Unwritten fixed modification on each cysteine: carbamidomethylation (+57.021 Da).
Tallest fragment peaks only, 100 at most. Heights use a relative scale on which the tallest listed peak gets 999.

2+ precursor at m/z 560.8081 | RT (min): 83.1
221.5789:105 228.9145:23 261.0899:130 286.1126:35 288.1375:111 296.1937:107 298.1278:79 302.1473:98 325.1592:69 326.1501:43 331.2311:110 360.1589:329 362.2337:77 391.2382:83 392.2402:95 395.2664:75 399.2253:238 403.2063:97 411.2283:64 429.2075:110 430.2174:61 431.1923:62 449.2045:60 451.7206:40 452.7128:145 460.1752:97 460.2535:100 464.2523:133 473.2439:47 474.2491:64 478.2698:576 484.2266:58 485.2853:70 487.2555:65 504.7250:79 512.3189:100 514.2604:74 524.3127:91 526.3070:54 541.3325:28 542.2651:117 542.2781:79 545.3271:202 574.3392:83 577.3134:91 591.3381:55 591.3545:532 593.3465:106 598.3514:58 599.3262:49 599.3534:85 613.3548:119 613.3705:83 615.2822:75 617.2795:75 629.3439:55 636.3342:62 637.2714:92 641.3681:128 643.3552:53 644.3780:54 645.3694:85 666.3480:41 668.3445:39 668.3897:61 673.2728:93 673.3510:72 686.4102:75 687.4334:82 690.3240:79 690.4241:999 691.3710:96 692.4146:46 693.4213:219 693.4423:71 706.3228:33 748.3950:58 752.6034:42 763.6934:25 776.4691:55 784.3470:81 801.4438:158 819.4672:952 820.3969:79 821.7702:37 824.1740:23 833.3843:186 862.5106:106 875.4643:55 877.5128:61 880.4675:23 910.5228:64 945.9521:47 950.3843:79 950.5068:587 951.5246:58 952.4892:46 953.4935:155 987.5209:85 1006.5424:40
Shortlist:
- GIMEVLSLMK (prob. 99%)
Precursor mass error: -1.4 ppm; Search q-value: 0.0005; Neutral mass: 1119.602 Da; Stretches of unproven order: G1-I2, L8-K10
What each peak is:
690.4241	y6
819.4672	y7
950.5068	y8
478.2698	y4
591.3545	y5
360.1589	internal-MEV
391.2382	y3
431.1923	b4
643.3552	b6
473.2439	internal-IMEV

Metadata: Sample organism: Adineta vaga. Sample conditions: material: whole animal soluble protein extract. Cleavage enzyme: trypsin. Acquisition instrument: timsTOF Pro.